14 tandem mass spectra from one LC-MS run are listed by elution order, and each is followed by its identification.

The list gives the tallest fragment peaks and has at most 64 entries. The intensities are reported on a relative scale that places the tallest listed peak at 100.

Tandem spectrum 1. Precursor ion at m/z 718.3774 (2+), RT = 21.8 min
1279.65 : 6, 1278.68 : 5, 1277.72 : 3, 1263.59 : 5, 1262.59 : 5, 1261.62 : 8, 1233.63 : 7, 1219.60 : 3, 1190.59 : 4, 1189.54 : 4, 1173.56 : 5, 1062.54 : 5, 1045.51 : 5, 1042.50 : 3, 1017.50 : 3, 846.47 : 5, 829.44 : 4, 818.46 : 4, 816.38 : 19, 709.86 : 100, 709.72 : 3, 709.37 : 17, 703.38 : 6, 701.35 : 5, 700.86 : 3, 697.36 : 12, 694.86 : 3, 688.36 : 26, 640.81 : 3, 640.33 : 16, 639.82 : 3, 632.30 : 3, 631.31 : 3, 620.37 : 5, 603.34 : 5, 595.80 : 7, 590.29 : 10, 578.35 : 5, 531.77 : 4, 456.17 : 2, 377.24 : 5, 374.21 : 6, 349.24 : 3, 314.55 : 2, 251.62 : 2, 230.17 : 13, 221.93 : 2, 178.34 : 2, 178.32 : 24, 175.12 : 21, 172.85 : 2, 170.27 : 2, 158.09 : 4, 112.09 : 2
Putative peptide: [+229.1629]-FSRPESEQAR (0.99)
Measured neutral mass: 1434.740 Da
Peak identities:
imm. R-NH3 112.09
y1-NH3 158.09
y1 175.12
intact tag 230.17
a1 349.24
y3 374.21
b1 377.24
b7^2+ 531.77
y5 590.29
b8^2+ 595.80
b3-NH3 603.34
b3 620.37
b9^2+ 631.31
precursor-H2O^2+ 709.37
precursor-NH3^2+ 709.86
y7 816.38
b5-NH3 829.44
b5 846.47
y9-NH3 1042.50
b7-NH3 1045.51
b7 1062.54
b8-NH3 1173.56
b8 1190.59
b9 1261.62

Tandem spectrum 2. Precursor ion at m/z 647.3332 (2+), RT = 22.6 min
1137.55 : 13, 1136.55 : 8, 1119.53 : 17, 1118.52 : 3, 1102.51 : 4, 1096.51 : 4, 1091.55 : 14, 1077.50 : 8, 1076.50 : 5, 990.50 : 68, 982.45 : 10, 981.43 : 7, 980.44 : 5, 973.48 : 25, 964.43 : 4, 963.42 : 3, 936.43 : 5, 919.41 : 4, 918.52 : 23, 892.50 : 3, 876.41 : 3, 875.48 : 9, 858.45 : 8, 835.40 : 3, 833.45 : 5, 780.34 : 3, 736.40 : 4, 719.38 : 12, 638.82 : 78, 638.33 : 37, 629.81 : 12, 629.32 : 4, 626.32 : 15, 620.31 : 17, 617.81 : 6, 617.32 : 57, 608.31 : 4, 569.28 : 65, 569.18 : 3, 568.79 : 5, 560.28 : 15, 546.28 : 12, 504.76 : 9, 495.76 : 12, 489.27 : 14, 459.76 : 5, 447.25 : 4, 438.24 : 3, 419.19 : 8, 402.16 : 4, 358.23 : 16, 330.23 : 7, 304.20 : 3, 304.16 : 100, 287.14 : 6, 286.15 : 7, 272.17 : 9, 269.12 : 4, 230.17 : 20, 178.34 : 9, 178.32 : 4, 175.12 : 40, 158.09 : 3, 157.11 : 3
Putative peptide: [+229.1629]-QMMVRDER (0.99)
Measured neutral mass: 1292.652 Da
Peak identities:
y1-H2O 157.11
y1-NH3 158.09
y1 175.12
intact tag 230.17
y2-H2O 286.15
y2-NH3 287.14
y2 304.16
a1 330.23
b1 358.23
y3-NH3 402.16
y3 419.19
b5^2+ 438.24
b2 489.27
b6^2+ 495.76
b7^2+ 560.28
b3 620.31
precursor-H2O^2+ 638.33
precursor-NH3^2+ 638.82
b4 719.38
b5-NH3 858.45
b5 875.48
y7-NH3 919.41
y7 936.43
b6-NH3 973.48
b6 990.50

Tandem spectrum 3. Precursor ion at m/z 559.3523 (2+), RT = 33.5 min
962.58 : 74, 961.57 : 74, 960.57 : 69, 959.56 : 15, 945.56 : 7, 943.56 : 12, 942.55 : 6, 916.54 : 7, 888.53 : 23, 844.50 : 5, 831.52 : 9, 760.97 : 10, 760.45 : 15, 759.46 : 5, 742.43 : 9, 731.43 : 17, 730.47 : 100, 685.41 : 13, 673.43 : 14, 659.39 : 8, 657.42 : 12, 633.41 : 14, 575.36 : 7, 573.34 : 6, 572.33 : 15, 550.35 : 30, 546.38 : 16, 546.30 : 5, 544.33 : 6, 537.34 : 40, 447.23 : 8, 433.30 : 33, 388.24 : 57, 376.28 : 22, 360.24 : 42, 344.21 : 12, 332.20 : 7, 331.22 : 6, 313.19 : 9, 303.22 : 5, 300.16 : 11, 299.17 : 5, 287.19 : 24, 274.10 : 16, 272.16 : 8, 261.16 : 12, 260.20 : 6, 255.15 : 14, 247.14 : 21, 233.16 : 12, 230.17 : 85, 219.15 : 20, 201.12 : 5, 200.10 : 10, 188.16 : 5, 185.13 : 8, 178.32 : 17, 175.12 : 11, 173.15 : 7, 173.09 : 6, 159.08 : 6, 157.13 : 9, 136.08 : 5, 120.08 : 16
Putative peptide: [+229.1629]-GTPSLGK[+229.1629] (0.99)
Measured neutral mass: 1116.690 Da
Peak identities:
intact tag 230.17
b1 287.19
a2 360.24
y1 376.28
b2 388.24
y2 433.30
a4 544.33
y3 546.38
precursor-H2O^2+ 550.35
b4 572.33
y4 633.41
a5 657.42
b5 685.41
y5 730.47
b6 742.43
y6 831.52

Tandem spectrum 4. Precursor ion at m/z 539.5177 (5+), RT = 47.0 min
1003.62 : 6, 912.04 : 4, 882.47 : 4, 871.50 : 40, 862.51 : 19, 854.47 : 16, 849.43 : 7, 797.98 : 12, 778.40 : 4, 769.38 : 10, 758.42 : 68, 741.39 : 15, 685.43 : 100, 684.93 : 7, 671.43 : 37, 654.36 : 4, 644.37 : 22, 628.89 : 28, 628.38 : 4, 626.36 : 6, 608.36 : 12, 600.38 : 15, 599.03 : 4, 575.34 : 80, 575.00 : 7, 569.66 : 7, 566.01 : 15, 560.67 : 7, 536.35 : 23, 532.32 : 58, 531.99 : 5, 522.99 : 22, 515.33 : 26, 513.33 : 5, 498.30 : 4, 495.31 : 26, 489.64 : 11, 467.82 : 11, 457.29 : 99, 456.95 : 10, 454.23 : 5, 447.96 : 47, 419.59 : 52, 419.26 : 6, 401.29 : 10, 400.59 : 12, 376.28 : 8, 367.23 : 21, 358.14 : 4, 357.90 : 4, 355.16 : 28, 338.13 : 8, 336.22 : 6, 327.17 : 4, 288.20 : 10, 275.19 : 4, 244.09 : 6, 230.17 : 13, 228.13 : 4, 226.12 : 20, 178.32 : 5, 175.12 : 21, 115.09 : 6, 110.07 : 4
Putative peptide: [+229.1629]-HPIK[+229.1629]HQGLPQEVLNENLLR (0.99)
Measured neutral mass: 2692.552 Da
Peak identities:
imm. H 110.07
y1 175.12
internal-PQ 226.12
internal-LN 228.13
intact tag 230.17
internal-NE 244.09
y2 288.20
internal-PQE 355.16
b5^3+ 357.90
internal-NEN 358.14
b1 367.23
b6^3+ 400.59
y3 401.29
b7^3+ 419.59
internal-PQEV 454.23
b8^3+ 457.29
b4^2+ 467.82
b9^3+ 489.64
y4-NH3 498.30
y4 515.33
b10^3+ 532.32
b5^2+ 536.35
b11^3+ 575.34
b6^2+ 600.38
b12^3+ 608.36
y5-H2O 626.36
b7^2+ 628.89
y5 644.37
b8^2+ 685.43
y6-NH3 741.39
y6 758.42
b10^2+ 797.98
y7-NH3 854.47
b11^2+ 862.51
y7 871.50
b12^2+ 912.04

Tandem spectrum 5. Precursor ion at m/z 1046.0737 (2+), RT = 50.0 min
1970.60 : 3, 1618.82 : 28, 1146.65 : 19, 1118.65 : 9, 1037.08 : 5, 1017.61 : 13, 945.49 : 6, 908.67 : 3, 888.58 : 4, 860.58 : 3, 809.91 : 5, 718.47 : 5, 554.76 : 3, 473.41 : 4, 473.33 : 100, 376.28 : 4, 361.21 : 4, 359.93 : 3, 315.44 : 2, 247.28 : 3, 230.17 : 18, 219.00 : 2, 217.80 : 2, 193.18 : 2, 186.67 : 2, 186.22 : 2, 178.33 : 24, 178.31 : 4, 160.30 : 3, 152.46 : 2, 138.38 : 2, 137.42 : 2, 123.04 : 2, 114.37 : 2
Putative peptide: [+229.1629]-MK[+229.1629]GLEEPEMDPK[+229.1629] (0.99)
Measured neutral mass: 2090.133 Da
Peak identities:
intact tag 230.17
b1 361.21
y1 376.28
y2 473.33
b2 718.47
b10^2+ 809.91
a4 860.58
b4 888.58
y6 945.49
b5 1017.61
precursor-H2O^2+ 1037.08
b6 1146.65
b10 1618.82

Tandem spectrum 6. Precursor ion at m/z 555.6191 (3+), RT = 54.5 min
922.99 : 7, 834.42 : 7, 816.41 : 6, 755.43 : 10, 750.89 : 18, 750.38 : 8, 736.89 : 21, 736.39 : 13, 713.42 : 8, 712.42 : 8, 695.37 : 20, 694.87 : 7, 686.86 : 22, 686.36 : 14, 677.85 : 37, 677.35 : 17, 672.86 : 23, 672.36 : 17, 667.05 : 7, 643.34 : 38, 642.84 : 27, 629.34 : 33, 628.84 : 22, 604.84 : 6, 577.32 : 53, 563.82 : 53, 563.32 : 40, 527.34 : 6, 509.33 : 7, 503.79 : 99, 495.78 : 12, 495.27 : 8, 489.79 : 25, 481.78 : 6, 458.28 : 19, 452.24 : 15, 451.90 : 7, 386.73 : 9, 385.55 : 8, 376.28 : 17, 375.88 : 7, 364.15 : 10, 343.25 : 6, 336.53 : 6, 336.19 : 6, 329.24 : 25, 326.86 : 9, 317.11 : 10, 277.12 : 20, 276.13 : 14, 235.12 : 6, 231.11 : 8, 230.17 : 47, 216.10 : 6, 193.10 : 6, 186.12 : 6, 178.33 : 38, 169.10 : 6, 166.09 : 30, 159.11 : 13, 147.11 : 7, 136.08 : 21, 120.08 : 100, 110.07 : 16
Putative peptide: [+229.1629]-LDSARPHFMSQF (0.99)
Measured neutral mass: 1663.835 Da
Peak identities:
imm. H 110.07
imm. F 120.08
y1 166.09
internal-SQ 216.10
intact tag 230.17
internal-PH 235.12
y2-H2O 276.13
y2-NH3 277.12
b1 343.25
y3-NH3 364.15
b5^2+ 386.73
b2 458.28
b7-NH3^2+ 495.27
b7^2+ 503.79
b8^2+ 577.32
b9^2+ 642.84
b9^2+ iso1 643.34
b10-H2O^2+ 677.35
b10-NH3^2+ 677.85
b10^2+ 686.36
b10^2+ iso1 686.86
b11^2+ 750.38
b5-NH3 755.43

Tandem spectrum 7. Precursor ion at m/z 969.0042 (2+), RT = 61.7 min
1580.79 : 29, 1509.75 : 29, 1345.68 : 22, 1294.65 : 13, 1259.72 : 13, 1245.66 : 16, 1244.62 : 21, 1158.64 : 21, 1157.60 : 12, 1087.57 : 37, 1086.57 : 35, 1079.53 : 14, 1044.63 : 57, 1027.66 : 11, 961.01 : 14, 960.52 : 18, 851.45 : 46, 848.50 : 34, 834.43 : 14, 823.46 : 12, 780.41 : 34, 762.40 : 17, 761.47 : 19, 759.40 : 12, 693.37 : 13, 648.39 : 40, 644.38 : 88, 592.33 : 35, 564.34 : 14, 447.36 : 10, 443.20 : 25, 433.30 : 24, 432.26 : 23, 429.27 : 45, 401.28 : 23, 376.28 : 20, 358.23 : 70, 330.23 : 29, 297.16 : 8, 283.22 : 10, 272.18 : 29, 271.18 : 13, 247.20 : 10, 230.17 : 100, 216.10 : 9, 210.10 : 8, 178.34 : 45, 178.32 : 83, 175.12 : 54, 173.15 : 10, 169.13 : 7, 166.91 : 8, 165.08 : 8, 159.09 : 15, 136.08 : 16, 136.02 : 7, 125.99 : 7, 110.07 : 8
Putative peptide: [+229.1629]-QAYTSAPMVDNELLR (0.99)
Measured neutral mass: 1935.994 Da
Peak identities:
imm. Y 136.08
y1 175.12
intact tag 230.17
y2-NH3 271.18
a1 330.23
b1 358.23
a2 401.28
b2 429.27
internal-PMVD 443.20
a3 564.34
b3 592.33
y5 644.38
b4 693.37
y6 759.40
b5-H2O 762.40
b5 780.41
b6-NH3 834.43
b6 851.45
b8 1079.53
y9 1086.57
y9 iso1 1087.57
y10 1157.60
y11 1244.62
y12 1345.68

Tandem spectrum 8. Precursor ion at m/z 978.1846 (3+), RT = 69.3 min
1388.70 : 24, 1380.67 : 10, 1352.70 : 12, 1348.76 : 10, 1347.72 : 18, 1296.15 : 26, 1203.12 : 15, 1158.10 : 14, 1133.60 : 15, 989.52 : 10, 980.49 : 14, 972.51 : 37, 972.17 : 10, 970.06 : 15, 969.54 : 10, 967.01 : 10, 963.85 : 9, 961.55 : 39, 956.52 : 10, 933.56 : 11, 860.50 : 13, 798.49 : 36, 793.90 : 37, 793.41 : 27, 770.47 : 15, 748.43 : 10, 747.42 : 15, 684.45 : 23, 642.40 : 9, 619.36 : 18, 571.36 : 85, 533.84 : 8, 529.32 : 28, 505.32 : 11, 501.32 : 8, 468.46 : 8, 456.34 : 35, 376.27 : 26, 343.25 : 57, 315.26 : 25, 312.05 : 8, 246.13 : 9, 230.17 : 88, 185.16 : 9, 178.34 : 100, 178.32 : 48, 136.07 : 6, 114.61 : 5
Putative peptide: [+229.1629]-LGELQGEAASREDTIC[+57.0215]LLQNEK[+229.1629] (0.99)
Measured neutral mass: 2931.532 Da
Peak identities:
intact tag 230.17
a1 315.26
b1 343.25
y1 376.27
a3 501.32
y2 505.32
b3 529.32
y3 619.36
b4 642.40
y4 747.42
b5 770.47
b13^2+ 793.41
b13^2+ iso1 793.90
y5 860.50
b7 956.52
precursor-H2O^3+ 972.17
precursor-NH3^3+ 972.51
b16^2+ 980.49
y7 1133.60

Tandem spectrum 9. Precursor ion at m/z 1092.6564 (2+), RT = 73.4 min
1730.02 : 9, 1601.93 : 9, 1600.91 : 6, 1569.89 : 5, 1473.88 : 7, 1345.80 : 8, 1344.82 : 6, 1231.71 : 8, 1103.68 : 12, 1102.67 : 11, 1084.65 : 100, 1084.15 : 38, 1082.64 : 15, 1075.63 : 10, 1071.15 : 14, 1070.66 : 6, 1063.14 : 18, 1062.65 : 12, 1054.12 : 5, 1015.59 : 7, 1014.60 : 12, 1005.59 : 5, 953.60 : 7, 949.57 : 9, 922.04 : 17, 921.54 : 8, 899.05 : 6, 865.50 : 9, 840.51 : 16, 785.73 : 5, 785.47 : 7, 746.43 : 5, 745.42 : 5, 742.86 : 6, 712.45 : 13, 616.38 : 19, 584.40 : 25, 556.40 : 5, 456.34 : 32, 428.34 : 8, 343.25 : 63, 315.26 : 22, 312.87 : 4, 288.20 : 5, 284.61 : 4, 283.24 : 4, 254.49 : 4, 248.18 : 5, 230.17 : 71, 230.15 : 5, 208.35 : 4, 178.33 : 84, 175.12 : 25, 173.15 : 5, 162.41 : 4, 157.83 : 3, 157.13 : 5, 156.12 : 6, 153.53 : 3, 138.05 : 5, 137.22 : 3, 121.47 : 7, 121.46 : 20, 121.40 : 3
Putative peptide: [+229.1629]-LIQQQLEK[+229.1629]ELNTLR (0.99)
Measured neutral mass: 2183.298 Da
Peak identities:
y1 175.12
intact tag 230.17
y2 288.20
a1 315.26
b1 343.25
a2 428.34
b2 456.34
a3 556.40
b3 584.40
y5 616.38
b4 712.45
y6 745.42
b5 840.51
y13^2+ 921.54
y13^2+ iso1 922.04
b6 953.60
b13^2+ 1005.59
b7 1082.64
precursor-NH3^2+ 1084.15
y7 1102.67
y7 iso1 1103.68
y8 1231.71
y9 1344.82
y11 1600.91

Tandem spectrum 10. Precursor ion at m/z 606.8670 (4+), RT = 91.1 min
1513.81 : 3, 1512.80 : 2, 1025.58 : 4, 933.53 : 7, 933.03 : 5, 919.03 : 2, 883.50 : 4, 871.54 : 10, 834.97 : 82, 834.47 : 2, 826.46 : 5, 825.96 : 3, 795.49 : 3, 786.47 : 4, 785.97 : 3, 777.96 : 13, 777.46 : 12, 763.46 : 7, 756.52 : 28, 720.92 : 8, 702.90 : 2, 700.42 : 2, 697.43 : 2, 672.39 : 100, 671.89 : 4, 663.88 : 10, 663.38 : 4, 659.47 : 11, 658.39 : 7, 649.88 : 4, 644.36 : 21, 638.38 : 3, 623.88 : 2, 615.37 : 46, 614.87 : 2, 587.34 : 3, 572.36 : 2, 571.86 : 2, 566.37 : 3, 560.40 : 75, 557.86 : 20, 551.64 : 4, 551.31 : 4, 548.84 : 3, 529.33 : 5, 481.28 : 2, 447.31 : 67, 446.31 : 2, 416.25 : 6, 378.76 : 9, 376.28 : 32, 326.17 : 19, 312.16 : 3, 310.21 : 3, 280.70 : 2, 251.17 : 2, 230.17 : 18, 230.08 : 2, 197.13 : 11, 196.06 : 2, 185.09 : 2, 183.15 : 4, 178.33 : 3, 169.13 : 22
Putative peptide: [+229.1629]-WLDLK[+229.1629]DNPLDPVLAK[+229.1629] (0.99)
Measured neutral mass: 2423.439 Da
Peak identities:
internal-PV-CO 169.13
internal-PV 197.13
internal-DN 230.08
intact tag 230.17
y3^2+ 280.70
internal-PVL 310.21
internal-DPV 312.16
internal-PLD 326.17
y1 376.28
y5^2+ 378.76
b1 416.25
y2 447.31
b2 529.33
b5-H2O^2+ 548.84
b5^2+ 557.86
y3 560.40
internal-K[+229.1629]DN 587.34
b6^2+ 615.37
b3 644.36
y4 659.47
b7-H2O^2+ 663.38
b7-NH3^2+ 663.88
b7^2+ 672.39
internal-LK[+229.1629]DN 700.42
b8^2+ 720.92
y5 756.52
b9^2+ 777.46
b9^2+ iso1 777.96
b10-H2O^2+ 825.96
b10-NH3^2+ 826.46
b10^2+ 834.97
y6 871.54
b11^2+ 883.50
b12^2+ 933.03
b12^2+ iso1 933.53

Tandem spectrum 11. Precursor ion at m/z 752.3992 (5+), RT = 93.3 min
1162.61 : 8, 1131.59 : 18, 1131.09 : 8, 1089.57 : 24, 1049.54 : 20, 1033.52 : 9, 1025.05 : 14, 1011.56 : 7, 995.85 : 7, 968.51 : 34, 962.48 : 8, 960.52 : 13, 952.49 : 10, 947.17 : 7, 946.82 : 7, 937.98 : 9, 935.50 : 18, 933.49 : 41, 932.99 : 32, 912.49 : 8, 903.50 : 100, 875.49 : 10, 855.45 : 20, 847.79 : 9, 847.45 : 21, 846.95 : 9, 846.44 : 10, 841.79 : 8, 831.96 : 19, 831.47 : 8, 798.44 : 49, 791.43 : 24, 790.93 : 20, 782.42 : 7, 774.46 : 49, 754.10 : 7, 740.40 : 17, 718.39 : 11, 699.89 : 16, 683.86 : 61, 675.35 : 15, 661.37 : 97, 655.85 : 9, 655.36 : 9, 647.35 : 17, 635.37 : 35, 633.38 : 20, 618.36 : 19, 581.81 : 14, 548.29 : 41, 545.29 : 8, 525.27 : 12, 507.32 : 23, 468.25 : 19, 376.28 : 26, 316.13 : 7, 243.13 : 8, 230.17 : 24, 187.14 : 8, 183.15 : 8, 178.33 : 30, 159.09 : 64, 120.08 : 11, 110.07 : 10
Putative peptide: [+229.1629]-SSSGLLEWESK[+229.1629]SDALETLGFLNHYQMK[+229.1629] (0.99)
Measured neutral mass: 3756.960 Da
Peak identities:
imm. H 110.07
imm. F 120.08
imm. W 159.09
intact tag 230.17
internal-LE 243.13
internal-EW 316.13
y1 376.28
y5^2+ 468.25
y2 507.32
y6^2+ 525.27
b4 548.29
y7^2+ 581.81
a5 633.38
y3 635.37
internal-SK[+229.1629]SD 647.35
y8^2+ 655.36
b5 661.37
y9-NH3^2+ 675.35
y9^2+ 683.86
y10^2+ 740.40
b6 774.46
y11-NH3^2+ 782.42
y11^2+ 790.93
y11^2+ iso1 791.43
y4 798.44
b11^2+ 831.96
y12-H2O^2+ 846.44
y12^2+ 855.45
b7 903.50
b13^2+ 932.99
b13^2+ iso1 933.49
y5 935.50
y20^3+ 952.49
b14^2+ 968.51
b15^2+ 1025.05
y6 1049.54
b8 1089.57
b17-H2O^2+ 1131.09
b17-NH3^2+ 1131.59

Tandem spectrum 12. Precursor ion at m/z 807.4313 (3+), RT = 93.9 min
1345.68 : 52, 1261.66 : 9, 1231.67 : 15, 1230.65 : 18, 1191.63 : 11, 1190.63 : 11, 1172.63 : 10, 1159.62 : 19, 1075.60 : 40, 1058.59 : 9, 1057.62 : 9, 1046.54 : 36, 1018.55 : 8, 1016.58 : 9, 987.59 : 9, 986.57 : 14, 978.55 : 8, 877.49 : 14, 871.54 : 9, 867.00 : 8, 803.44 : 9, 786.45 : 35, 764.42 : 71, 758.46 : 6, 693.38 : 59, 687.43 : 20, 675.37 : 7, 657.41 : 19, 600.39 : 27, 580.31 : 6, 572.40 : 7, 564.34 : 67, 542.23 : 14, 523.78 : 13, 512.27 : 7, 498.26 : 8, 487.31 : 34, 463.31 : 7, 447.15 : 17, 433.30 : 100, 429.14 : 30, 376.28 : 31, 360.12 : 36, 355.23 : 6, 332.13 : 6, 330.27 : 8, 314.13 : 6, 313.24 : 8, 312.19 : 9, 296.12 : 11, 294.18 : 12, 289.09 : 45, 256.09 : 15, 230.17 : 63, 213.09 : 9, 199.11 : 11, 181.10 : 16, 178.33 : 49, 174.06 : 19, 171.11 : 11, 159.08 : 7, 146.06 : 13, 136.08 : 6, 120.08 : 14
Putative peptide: [+42.0106]-MDASLEK[+229.1629]IADPTLAEMGK[+229.1629] (0.99)
Measured neutral mass: 2419.272 Da
Peak identities:
a1 146.06
internal-AS 159.08
internal-PT-CO 171.11
b1 174.06
internal-PT-H2O 181.10
internal-PT 199.11
internal-DP 213.09
intact tag 230.17
b2 289.09
internal-PTL-H2O 294.18
internal-DPT-H2O 296.12
internal-PTL 312.19
internal-DPT 314.13
a3 332.13
b3 360.12
y1 376.28
b4-H2O 429.14
y2 433.30
b4 447.15
internal-EK[+229.1629] 487.31
b7^2+ 523.78
b5-H2O 542.23
y3 564.34
b8^2+ 580.31
internal-LEK[+229.1629] 600.39
internal-K[+229.1629]IAD 657.41
y4-H2O 675.37
internal-SLEK[+229.1629] 687.43
y4 693.38
y5 764.42
y6 877.49
y7 978.55
b7 1046.54
y16-H2O^2+ 1057.62
y8 1075.60
b8 1159.62
y9-H2O 1172.63
y9 1190.63
y9 iso1 1191.63
b9 1230.65
y10 1261.66
b10 1345.68

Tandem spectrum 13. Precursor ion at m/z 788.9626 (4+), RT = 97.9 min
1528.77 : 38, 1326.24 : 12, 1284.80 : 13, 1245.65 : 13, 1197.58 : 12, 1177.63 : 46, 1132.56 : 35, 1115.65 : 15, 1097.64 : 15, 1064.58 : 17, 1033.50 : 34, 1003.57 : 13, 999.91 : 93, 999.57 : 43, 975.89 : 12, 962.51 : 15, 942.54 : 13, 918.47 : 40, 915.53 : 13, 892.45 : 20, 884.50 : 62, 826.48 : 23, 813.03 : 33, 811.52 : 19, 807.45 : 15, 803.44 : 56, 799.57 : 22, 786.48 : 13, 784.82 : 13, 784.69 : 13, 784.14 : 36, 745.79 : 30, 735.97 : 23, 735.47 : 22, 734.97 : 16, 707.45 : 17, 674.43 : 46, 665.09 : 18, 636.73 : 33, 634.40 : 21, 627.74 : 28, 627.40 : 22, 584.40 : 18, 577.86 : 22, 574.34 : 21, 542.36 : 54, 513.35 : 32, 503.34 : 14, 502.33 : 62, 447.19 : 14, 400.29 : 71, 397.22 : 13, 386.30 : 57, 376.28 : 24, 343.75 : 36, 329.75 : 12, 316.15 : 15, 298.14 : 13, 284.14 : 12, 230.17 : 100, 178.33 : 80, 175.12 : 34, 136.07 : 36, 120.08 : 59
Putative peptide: [+229.1629]-VK[+229.1629]IPEELK[+229.1629]PWLVDDWDLITR (0.99)
Measured neutral mass: 3151.821 Da
Peak identities:
y1 175.12
intact tag 230.17
internal-PW 284.14
b2^2+ 343.75
internal-PWL 397.22
b3^2+ 400.29
y4 502.33
b5^2+ 513.35
b8^3+ 542.36
b6^2+ 577.86
b7^2+ 634.40
b10^3+ 636.73
b11^3+ 674.43
b12^3+ 707.45
b13^3+ 745.79
b14^3+ 784.14
b3 799.57
y6 803.44
b8^2+ 813.03
internal-PEELK[+229.1629] 826.48
b16^3+ 884.50
y7 918.47
y8 1033.50
y15^2+ 1064.58
y9 1132.56
y17^2+ 1177.63
y10 1245.65
y12 1528.77

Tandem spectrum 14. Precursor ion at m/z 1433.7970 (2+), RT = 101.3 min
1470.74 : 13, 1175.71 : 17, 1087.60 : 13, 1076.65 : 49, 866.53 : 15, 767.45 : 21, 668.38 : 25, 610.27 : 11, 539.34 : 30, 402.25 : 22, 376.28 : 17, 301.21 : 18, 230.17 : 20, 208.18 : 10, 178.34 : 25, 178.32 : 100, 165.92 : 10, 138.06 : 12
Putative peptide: [+229.1629]-ATPLSSTVTLSMSADVPLVVEYK[+229.1629] (0.90)
Measured neutral mass: 2865.579 Da
Peak identities:
intact tag 230.17
b1 301.21
y1 376.28
b2 402.25
y2 539.34
y3 668.38
y4 767.45
y5 866.53
y7 1076.65
b9 1087.60
y8 1175.71

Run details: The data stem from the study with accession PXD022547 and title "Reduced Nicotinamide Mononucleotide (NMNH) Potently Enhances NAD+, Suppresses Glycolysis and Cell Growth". Taxonomy: Homo sapiens. Experimental condition: material: cultured cells. enzyme=trypsin. Instrument used: Orbitrap Fusion Lumos. Fragmentation used: HCD.